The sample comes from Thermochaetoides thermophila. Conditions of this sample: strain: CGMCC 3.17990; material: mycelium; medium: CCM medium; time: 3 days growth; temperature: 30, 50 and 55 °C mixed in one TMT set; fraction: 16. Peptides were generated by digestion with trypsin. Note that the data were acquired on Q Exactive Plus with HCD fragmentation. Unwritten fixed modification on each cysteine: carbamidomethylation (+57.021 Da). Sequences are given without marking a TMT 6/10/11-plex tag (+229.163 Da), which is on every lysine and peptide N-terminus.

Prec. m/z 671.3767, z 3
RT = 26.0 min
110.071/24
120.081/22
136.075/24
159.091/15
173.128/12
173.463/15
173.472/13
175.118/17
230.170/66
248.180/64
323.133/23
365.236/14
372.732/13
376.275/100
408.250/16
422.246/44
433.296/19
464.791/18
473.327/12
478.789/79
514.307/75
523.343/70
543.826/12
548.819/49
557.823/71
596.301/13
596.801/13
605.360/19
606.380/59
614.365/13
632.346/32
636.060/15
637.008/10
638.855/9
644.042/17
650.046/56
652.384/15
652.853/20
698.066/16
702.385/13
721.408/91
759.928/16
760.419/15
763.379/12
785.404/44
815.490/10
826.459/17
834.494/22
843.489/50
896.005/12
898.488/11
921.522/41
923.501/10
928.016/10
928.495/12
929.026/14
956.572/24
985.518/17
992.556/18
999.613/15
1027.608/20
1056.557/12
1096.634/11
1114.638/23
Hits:
1. RSEGIALASLDM(+15.99)FK, very strong, 99%
Modifications: oxidation on M12
Formula: C83[13C]8H152N20[15N]2O26S
Monoisotopic mass: 2011.1178 Da
Bonds covered: 7 of 13
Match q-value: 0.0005
Observed mass: 2011.108 Da
Peak assignments: 376.275: y1 | 721.408: y4-CH4SO | 478.789: b7^2 | 514.307: b8^2 | 557.823: b9^2 | 523.343: y2 | 230.170: whole tag | 606.380: y3-CH4SO | 650.046: prec-CH4SO^3 | 843.489: b6 | 548.819: b9-H2O^2 | 785.404: y4 | 422.246: b6^2 | 921.522: y6-CH4SO | 956.572: b7 | 1114.638: b9 | 834.494: y5-CH4SO | 120.081: F immonium | 1027.608: b8 | 605.360: b10-H2O^2 | 992.556: y7-CH4SO | 826.459: b6-NH3 | 985.518: y6 | 999.613: a8 | 614.365: b10^2 | 1056.557: y7 | 898.488: y5 | 1096.634: b9-H2O | 815.490: a6